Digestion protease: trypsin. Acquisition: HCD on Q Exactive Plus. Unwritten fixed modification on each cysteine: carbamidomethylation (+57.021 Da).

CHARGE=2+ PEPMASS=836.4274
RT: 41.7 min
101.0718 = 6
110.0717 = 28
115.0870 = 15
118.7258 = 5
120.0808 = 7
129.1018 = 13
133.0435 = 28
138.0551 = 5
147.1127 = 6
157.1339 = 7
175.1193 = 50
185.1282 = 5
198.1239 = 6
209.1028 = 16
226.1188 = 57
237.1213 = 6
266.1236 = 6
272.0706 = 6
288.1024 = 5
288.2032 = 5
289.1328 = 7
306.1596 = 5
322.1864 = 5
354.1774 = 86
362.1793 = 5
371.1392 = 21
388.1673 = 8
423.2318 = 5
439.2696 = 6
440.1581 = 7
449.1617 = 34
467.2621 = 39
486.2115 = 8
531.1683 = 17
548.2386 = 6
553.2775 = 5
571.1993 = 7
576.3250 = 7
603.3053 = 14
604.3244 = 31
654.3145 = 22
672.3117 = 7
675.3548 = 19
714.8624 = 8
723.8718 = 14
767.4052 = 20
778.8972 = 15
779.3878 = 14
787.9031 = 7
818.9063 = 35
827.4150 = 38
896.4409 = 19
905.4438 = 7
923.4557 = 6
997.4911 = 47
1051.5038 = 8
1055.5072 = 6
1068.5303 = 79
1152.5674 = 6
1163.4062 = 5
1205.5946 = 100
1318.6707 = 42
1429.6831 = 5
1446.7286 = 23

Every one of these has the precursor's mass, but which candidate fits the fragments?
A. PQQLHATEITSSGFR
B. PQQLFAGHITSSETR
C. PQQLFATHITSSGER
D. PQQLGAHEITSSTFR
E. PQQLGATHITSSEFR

PQQLHATEITSSGFR (A).

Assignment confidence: 0.99
Ion assignments: y1+ = 175.1193 | y2+ = 322.1864 | y5+ = 553.2775 | y6+ = 654.3145 | y7+ = 767.4052 | y8+ = 896.4409 | y9+ = 997.4911 | y10+ = 1068.5303 | y11+ = 1205.5946 | y11++ = 603.3053 | y12+ = 1318.6707 | y13+ = 1446.7286 | y13++ = 723.8718 | y14++ = 787.9031 | b2+ = 226.1188 | b3+ = 354.1774 | b4+ = 467.2621 | b5+ = 604.3244 | b6+ = 675.3548 | b8+ = 905.4438 | y3-NH3+ = 362.1793 | y10-NH3+ = 1051.5038 | y13-NH3+ = 1429.6831 | y13-H2O++ = 714.8624 | y14-H2O++ = 778.8972 | y14-NH3++ = 779.3878 | a2+ = 198.1239 | a4+ = 439.2696 | a5+ = 576.3250 | precursor-H2O++ = 827.4150 | HA internal = 209.1028 | LHAT internal = 423.2318 | immonium Q = 101.0718 | immonium H = 110.0717 | immonium F = 120.0808